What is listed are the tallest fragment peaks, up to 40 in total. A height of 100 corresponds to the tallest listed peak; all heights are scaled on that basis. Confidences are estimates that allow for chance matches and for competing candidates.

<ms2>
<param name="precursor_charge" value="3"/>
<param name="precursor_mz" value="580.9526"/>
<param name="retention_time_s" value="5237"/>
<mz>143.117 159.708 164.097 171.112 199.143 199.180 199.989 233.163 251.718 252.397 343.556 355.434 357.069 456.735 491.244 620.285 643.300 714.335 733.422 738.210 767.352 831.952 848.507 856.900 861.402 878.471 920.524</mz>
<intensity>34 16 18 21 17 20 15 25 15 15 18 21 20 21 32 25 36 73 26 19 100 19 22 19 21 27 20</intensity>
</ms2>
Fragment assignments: 491.244 y4 | 620.285 y5 | 643.300 b6 | 714.335 b7 | 767.352 y6 | 861.402 b8
Suggested sequence: [Carbamidomethyl]-AANSLEAFIFETQDK (confidence 35%)
Precursor neutral mass: 1739.836 Da

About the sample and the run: Sample organism: Homo sapiens. Proteolysis: trypsin. Spectra were recorded on Orbitrap Fusion Lumos using HCD fragmentation.